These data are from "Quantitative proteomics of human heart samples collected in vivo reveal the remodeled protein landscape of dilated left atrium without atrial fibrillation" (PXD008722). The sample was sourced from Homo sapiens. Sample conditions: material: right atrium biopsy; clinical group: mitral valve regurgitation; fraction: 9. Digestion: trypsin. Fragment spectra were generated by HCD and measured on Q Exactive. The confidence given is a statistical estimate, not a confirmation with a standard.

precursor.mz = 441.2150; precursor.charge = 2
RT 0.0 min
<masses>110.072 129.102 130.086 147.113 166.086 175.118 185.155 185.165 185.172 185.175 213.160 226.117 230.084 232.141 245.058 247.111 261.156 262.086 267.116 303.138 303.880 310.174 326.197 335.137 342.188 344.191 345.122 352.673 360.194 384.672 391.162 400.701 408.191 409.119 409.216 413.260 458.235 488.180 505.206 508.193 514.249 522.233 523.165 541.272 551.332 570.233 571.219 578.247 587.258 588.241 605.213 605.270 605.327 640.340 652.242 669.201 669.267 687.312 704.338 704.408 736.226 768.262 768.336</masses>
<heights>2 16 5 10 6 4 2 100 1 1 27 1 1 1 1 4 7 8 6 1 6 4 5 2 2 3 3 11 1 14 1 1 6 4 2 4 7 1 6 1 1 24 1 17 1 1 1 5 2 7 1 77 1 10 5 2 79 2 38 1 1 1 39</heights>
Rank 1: IVM(ox)NM(ox)NK (confidence 99%)
PTMs: oxidation on M3 and oxidation on M5; Formula: C35H64N10O12S2; Calculated mass: 880.4147 Da; Share of listed intensity explained: 82%; Cleavages seen: 6 of 6; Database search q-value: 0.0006; Protein match: Very-long-chain 3-oxoacyl-CoA reductase (HSD17B12, Q53GQ0); Residues: 293-299; Species: Homo sapiens; Residues whose order the peaks leave open: none
Peak labels: y1 +K = 147.113, y2 +N = 261.156, y3 +M(ox) = 408.191, y4 +N = 522.233, y5 +M(ox) = 669.267, y5^2 = 335.137, y6 +V = 768.336, y6^2 = 384.672, b2 +IV = 213.160, b3 +M(ox) = 360.194, y1-18 = 129.102, y1-17 = 130.086, y3-64 = 344.191, y3-17 = 391.162, y4-64 = 458.235, y4-17 = 505.206, y5-64 = 605.270, y5-17 = 652.242, y5-64^2 = 303.138, y6-64 = 704.338, y6-64^2 = 352.673, b3-18 = 342.188, a2 = 185.165, p-64^2 = 409.216, int. VM(ox) = 247.111, int. M(ox)N = 262.086, int. M(ox)NM(ox) = 409.119, int. VM(ox)NM(ox) = 508.193, int. M(ox)NM(ox)N = 523.165